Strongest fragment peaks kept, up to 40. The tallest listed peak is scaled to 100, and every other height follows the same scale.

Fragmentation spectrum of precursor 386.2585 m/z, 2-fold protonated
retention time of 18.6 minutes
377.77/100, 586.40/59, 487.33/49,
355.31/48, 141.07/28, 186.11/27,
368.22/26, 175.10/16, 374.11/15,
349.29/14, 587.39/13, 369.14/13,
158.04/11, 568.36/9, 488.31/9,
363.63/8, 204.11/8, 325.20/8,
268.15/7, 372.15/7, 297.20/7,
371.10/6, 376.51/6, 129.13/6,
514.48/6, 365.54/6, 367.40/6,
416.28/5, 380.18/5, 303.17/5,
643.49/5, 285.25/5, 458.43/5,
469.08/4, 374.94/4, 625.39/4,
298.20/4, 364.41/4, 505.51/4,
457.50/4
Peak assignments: 204.11 (y2); 303.17 (y3); 416.28 (y4); 487.33 (y5); 586.40 (y6); 568.36 (b5); 625.39 (b6); 129.13 (y1-H2O); 186.11 (y2-H2O); 268.15 (b2-NH3); 158.04 (a1); 488.31 (y5 13C); 587.39 (y6 13C)
Top hit: K(+57.02)VALVGK
How sure: weak
Other candidates: (+57.02)-KVALVGK [weak]
Protein match: Probable cytosol aminopeptidase (pepA, P9WHT3); Precursor neutral mass: 770.502 Da

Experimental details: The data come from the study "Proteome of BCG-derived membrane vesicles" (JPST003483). Sample organism: Mycobacterium tuberculosis variant bovis BCG. Sample details: strain: BCG; material: membrane vesicles; extract: SDS-PAGE in-gel tryptic digest. Digest: trypsin. Instrument of acquisition: LTQ Orbitrap Velos Pro. Fragments were measured at unit resolution, so match them within 0.5 m/z.